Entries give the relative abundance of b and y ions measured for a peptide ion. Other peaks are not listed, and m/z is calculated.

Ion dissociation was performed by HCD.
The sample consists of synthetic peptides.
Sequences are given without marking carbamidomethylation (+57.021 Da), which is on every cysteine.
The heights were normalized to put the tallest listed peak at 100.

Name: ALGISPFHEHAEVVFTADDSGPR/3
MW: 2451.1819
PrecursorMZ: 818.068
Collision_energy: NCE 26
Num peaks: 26
185.128 15 b2
242.150 30 b3
355.234 10 b4
416.225 20 y4
442.266 8 b5
531.252 10 y5
580.796 12 b11++
645.317 65 b12++
646.279 15 y6
694.852 100 b13++
717.316 35 y7
744.386 49 b14++
817.920 19 b15++
868.444 4 b16++
883.908 10 y16++
965.432 78 y9
1005.969 47 y18++
1049.485 80 y19++
1064.501 31 y10
1106.027 6 y20++
1134.538 68 y21++
1163.569 10 y11
1289.627 5 b12
1292.612 8 y12
1363.649 4 y13
1487.764 4 b14

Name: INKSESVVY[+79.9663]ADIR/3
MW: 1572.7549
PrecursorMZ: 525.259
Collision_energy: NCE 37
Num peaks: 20
175.119 18 y1
228.134 4 b2
288.203 100 y2
330.172 3 b6++
356.229 2 b3
403.230 8 y3
408.686 7 y6++
443.261 3 b4
474.267 15 y4
572.304 3 b5
659.336 7 b6
673.821 1 y11++
717.297 56 y5
758.404 7 b7
816.365 33 y6
857.473 1 b8
915.434 4 y7
1002.466 6 y8
1131.508 2 y9
1218.540 7 y10

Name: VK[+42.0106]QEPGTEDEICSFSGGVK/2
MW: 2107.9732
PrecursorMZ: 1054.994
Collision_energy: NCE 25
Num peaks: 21
270.181 48 b2
360.224 3 y4
398.240 30 b3
447.256 6 y5
527.282 59 b4
681.357 7 y7
782.404 2 b7
791.856 29 y15++
841.387 13 y8
856.378 3 y16++
920.407 20 y17++
954.471 4 y9
1005.460 8 y18++
1198.541 9 y11
1268.600 5 b11
1327.583 6 y12
1428.631 3 y13
1485.653 6 y14
1582.705 100 y15
1711.748 12 y16
1839.807 3 y17

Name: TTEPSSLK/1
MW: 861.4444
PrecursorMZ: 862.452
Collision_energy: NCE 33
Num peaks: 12
147.113 5 y1
203.103 3 b2
260.197 6 y2
332.145 4 b3
347.229 14 y3
434.261 6 y4
516.230 2 b5
531.314 100 y5
603.262 4 b6
660.356 8 y6
716.346 3 b7
761.404 3 y7

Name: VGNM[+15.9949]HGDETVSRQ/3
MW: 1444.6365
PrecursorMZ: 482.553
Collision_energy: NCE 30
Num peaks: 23
147.076 3 y1
157.097 7 b2
245.143 2 y4++
278.121 1 b5++
303.178 2 y2
364.145 5 b7++
390.210 31 y3
428.666 3 b8++
479.190 3 b9++
489.278 23 y4
514.741 16 y9++
555.234 1 b5
588.259 7 y10++
590.326 16 y5
645.281 14 y11++
673.791 100 y12++
719.368 8 y6
727.283 2 b7
834.395 4 y7
856.325 3 b8
891.417 15 y8
957.373 3 b9
1028.476 5 y9

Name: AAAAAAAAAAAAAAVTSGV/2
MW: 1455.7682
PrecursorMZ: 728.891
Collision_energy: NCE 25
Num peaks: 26
118.086 8 y1
143.081 4 b2
175.108 19 y2
214.119 21 b3
262.140 30 y3
285.156 39 b4
356.193 43 b5
363.187 60 y4
427.230 65 b6
462.256 15 y5
498.267 100 b7
533.293 10 y6
569.304 75 b8
604.330 14 y7
640.341 78 b9
675.367 14 y8
711.378 70 b10
746.404 13 y9
782.416 38 b11
817.441 12 y10
853.453 38 b12
888.479 6 y11
924.490 34 b13
995.527 31 b14
1094.595 10 b15
1195.643 6 b16

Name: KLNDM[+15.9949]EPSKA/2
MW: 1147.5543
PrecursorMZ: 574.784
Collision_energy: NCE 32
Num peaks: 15
218.150 52 y2
242.186 22 b2
305.182 15 y3
356.229 15 b3
402.235 100 y4
471.256 52 b4
530.261 15 b9++
618.292 15 b5
678.313 33 y6
747.334 100 b6
793.340 30 y7
844.387 22 b7
907.383 96 y8
931.419 89 b8
1020.467 59 y9